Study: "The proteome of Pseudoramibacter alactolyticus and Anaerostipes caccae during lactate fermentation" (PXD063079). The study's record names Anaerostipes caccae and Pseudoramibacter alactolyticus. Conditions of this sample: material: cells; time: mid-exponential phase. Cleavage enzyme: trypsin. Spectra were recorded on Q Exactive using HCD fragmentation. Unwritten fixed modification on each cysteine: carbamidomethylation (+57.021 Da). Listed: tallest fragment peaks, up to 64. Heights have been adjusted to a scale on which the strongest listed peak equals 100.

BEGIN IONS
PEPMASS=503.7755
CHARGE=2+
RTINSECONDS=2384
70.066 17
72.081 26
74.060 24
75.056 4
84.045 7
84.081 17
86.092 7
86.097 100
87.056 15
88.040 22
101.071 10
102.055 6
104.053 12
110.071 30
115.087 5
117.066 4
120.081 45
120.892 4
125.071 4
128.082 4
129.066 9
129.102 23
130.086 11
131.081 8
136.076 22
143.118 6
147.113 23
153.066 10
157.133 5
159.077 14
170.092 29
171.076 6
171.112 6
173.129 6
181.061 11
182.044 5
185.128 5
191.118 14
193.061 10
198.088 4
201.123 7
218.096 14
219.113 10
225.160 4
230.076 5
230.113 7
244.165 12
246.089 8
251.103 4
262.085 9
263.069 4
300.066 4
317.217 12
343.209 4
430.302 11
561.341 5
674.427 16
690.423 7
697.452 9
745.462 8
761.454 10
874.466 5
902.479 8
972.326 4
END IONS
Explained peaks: y1+ +K 147.11, y3+ +GI 317.22, y4+ +L 430.30, y5+ +M 561.34, y6+ +L 674.43, y7+ +A 745.46, b2+ +NM(ox) 262.09, y1-H2O+ 129.10, y1-NH3+ 130.09, b2-CH4SO+ 198.09, a1+ 87.06, imm K-NH3 84.08, imm L/I 86.10, imm M 104.05
Possible peptides:
1. NM(ox)ALMLGIK	probable
2. NMALM(ox)LGIK	outside chance
These differ only in where the modification sits.
Elemental formula: C43H79N11O12S2 | Calculated monoisotopic mass: 1005.5351 Da | Intensity explained: 34% | Bond coverage: 6 of 8 | Protein match: Putative glycolate oxidase, subunit GlcD (HMP0721_1530, E6MHP5) | Protein's organism: Pseudoramibacter alactolyticus